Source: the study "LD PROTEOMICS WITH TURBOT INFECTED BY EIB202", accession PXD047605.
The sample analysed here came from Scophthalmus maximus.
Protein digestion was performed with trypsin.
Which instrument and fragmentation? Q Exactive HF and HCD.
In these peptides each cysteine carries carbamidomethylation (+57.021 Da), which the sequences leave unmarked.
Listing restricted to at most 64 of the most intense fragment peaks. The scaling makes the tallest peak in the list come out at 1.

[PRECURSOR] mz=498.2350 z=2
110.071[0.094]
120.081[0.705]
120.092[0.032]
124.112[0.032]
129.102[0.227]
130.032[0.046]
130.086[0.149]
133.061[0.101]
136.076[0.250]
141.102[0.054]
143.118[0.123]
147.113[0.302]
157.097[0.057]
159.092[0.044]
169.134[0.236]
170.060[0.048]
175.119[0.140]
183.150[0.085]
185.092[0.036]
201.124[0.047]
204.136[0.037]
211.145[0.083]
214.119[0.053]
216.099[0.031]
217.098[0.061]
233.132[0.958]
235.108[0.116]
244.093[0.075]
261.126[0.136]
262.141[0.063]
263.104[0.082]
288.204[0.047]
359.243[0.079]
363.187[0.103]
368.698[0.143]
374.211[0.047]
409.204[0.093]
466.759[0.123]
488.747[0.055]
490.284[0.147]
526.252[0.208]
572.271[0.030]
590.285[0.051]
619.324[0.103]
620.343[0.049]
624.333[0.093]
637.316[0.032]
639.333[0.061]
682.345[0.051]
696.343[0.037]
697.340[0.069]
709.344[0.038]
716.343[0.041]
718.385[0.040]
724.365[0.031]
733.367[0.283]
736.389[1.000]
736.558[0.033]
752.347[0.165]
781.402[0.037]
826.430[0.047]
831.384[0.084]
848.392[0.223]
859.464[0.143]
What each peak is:
  175.119 y1+
  288.204 y2+
  359.243 y3+
  490.284 y4+
  619.324 y5+
  733.367 y6+
  848.392 y7+
  263.104 b2+
  716.343 y6-NH3+
  235.108 a2+
  120.081 imm. F
Likeliest peptide: FDNEMAIR (prob. 0.99)
PTMs: none | Error: +1.2 ppm | Explained intensity: 24% | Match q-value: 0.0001 | Measured neutral mass: 994.455 Da